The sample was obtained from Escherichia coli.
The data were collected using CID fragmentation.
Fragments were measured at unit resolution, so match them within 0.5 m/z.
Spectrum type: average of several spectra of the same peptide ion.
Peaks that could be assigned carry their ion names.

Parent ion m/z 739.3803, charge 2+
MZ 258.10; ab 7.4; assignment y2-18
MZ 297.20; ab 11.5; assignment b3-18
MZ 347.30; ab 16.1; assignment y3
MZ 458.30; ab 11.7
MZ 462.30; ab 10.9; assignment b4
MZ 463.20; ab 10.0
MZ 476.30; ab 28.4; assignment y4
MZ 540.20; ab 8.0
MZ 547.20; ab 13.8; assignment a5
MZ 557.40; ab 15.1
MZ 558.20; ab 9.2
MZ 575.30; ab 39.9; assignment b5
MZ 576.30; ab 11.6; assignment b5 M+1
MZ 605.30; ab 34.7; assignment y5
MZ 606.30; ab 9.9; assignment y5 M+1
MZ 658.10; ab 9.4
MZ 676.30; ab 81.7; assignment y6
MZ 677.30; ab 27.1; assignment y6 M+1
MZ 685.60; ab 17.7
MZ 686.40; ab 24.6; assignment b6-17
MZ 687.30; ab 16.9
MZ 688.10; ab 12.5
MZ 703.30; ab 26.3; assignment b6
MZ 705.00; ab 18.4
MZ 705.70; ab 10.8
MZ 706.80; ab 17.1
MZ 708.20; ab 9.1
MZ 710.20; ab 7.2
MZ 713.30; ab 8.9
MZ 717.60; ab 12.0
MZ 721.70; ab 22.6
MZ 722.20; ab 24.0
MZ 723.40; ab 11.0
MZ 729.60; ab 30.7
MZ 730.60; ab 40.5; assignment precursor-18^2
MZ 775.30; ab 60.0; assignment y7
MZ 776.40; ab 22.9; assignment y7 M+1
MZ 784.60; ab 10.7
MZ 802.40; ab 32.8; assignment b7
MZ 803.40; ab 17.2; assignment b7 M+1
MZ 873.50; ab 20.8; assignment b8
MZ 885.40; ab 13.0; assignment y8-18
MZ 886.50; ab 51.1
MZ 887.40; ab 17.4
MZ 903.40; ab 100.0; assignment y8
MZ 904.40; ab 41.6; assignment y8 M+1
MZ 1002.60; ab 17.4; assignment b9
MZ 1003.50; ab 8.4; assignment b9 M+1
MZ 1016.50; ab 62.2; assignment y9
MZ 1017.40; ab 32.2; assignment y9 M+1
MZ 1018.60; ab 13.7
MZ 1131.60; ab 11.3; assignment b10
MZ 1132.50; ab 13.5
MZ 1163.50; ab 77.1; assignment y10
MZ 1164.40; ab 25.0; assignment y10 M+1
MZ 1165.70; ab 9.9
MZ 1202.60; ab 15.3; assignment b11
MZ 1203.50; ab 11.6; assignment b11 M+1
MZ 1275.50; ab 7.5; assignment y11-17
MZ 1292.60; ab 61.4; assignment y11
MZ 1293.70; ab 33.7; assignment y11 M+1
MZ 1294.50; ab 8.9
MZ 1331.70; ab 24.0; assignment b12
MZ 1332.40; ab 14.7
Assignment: GKEFIQVAEEAEK
Estimated confidence: 99%
Not ruled out: nothing close
Elemental formula: C65H104N16O23
Calculated mass: 1476.7460 Da
Species: Escherichia coli
Order taken from the database: G1-K2